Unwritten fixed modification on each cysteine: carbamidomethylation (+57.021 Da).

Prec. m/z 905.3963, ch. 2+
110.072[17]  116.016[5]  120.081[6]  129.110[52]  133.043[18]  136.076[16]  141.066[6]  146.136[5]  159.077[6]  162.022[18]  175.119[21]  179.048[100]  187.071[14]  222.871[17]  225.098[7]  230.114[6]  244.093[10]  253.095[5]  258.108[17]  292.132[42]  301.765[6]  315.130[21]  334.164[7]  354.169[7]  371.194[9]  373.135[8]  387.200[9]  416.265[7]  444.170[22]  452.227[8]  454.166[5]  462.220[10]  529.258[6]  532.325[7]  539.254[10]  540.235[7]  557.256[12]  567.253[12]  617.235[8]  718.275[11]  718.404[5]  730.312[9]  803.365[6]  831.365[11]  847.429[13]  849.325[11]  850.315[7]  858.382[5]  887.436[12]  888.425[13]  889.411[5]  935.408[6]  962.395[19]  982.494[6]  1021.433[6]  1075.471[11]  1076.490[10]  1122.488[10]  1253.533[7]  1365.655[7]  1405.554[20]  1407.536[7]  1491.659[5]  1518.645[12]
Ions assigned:
179.05: y1
292.13: y2
858.38: y7
1021.43: y8
1122.49: y9
1253.53: y10
187.07: b2
315.13: b3
444.17: b4
557.26: b5
1405.55: b12
1518.65: b13
803.37: y13-H2O++
539.25: b5-H2O
540.24: b5-NH3
159.08: a2
529.26: a5
225.10: int(SH)
230.11: int(QE-CO)
244.09: int(DQ)
253.10: int(HD)
258.11: int(QE)
371.19: int(QEL)
373.14: int(DQE)
454.17: int(SHDN)
110.07: Imm-H
133.04: Imm-C(cam)
136.08: Imm-Y
Sequence: ADQELMTYSHDNIIC (confident)
Formula: C75H116N20O28S2
Error: +3.9 ppm
Share of listed intensity explained: 53%
Bonds covered: 10 of 14
From protein: Guanine nucleotide-binding protein G(I)/G(S)/G(T) subunit beta-1 (GNB1, P62873)
Protein's organism: Homo sapiens
Precursor neutral mass: 1808.778 Da
Specificity: one end was not made by the enzyme

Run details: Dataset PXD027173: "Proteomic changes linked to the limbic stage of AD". Source organism: Homo sapiens. Postmortem brain regions affected in the limbic stage of Alzheimer's disease (Braak III-IV) were compared with control brains by global proteomics, acetylation stoichiometry and phosphoproteomics. The regions are total hippocampus, CA1, entorhinal cortex and perirhinal cortex. Only 7 runs are deposited here, all from Alzheimer's disease tissue, mostly phosphoproteome runs. Digestion of the proteins employed trypsin. The peptide ions were fragmented by HCD; the mass spectrometer was Q Exactive HF.